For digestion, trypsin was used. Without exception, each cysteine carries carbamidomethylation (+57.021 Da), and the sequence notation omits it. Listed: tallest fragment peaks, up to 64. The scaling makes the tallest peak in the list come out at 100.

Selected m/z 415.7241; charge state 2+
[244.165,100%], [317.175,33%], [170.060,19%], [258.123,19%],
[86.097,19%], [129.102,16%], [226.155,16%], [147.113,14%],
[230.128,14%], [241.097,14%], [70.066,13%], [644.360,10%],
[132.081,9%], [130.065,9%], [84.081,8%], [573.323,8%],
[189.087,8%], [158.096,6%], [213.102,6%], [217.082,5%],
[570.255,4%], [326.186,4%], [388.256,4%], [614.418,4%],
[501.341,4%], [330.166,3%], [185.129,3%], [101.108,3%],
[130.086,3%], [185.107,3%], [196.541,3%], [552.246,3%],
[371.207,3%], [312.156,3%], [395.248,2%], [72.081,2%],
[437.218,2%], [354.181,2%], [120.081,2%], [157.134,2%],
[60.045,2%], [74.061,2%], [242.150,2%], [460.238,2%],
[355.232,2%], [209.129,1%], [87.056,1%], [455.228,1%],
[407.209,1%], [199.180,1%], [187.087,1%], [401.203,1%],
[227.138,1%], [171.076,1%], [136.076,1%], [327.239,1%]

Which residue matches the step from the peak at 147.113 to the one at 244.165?
Difference 97.052, in line with proline (P) (residue mass 97.053).

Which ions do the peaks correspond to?
147.11 y1, 244.17 y2, 217.08 b2, 330.17 b3, 401.20 b4, 129.10 y1-H2O, 130.09 y1-NH3, 226.16 y2-H2O, 227.14 y2-NH3, 312.16 b3-H2O, 189.09 a2, 407.21 prec-NH3^2, 157.13 IA-CO internal, 185.13 IA internal, 230.13 AW-CO internal, 258.12 AW internal, 371.21 IAW internal, 60.05 S immonium, 70.07 P immonium, 84.08 K-NH3 immonium, 86.10 L/I immonium, 101.11 K immonium

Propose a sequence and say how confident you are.
- ESIAWPK: 95%